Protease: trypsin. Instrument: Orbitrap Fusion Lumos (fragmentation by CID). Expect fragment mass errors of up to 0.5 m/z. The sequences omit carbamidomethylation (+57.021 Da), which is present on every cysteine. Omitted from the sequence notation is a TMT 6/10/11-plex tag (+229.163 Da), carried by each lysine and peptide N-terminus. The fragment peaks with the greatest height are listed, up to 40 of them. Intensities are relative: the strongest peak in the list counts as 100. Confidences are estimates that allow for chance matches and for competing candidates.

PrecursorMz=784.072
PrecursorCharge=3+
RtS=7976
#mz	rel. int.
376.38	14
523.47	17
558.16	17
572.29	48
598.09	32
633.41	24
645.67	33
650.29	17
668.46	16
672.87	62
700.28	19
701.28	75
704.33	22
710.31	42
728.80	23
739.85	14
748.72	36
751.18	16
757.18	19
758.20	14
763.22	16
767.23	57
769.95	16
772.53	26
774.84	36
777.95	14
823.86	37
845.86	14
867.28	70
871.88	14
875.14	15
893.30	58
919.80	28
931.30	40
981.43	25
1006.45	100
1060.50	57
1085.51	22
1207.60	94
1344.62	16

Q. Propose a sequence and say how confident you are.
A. VSSFENLHFENLWETLR
Est. probability: 99%
Not ruled out: none

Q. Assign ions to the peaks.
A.
572.29  b(8)^2
645.67  b(9)^2 or y(15)^3
650.29  b(4)
672.87  y(10)^2
701.28  b(10)-H2O^2
704.33  y(5)
710.31  b(10)^2
767.23  b(11)^2
823.86  b(12)^2
893.30  b(6)
931.30  y(7)
981.43  b(14)^2
1006.45  b(7)
1060.50  y(8)
1207.60  y(9)
1344.62  y(10)

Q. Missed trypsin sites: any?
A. Missed sites: 0.